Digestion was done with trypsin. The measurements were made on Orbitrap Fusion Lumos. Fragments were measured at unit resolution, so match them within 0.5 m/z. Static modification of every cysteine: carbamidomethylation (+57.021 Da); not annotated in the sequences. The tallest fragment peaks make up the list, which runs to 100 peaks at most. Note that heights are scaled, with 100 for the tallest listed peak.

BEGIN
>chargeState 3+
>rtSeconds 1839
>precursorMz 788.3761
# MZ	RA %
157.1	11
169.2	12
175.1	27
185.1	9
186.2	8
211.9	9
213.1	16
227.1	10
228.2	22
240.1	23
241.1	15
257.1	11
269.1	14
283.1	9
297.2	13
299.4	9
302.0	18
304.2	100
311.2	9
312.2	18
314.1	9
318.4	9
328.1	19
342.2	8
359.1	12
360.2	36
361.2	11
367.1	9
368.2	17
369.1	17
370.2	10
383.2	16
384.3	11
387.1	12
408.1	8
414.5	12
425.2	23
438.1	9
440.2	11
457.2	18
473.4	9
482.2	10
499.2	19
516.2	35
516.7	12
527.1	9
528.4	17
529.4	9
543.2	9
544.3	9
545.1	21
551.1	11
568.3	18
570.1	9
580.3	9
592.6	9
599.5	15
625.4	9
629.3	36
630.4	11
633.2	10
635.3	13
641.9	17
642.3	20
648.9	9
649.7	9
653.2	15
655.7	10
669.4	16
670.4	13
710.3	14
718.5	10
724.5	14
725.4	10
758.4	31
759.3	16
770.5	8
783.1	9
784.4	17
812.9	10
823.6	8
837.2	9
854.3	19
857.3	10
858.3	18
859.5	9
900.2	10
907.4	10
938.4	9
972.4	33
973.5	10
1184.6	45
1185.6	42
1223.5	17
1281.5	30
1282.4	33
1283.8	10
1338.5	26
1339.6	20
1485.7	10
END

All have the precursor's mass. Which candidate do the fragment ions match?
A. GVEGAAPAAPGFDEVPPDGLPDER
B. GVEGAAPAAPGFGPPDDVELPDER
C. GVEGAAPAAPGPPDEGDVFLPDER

Result: B, GVEGAAPAAPGFGPPDDVELPDER.

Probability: 0.99
Explained peaks:
b2 157.1
y1 175.1
y2 304.2
a6 457.2
y4-NH3 499.2
y4 516.2
y9^2 544.3
y5 629.3
y5 isotope 630.4
b8 653.2
y6 758.4
y6 isotope 759.3
y7 857.3
y8 972.4
y8 isotope 973.5
y10 1184.6
y10 isotope 1185.6
y11 1281.5
y12 1338.5
y12 isotope 1339.6
y13 1485.7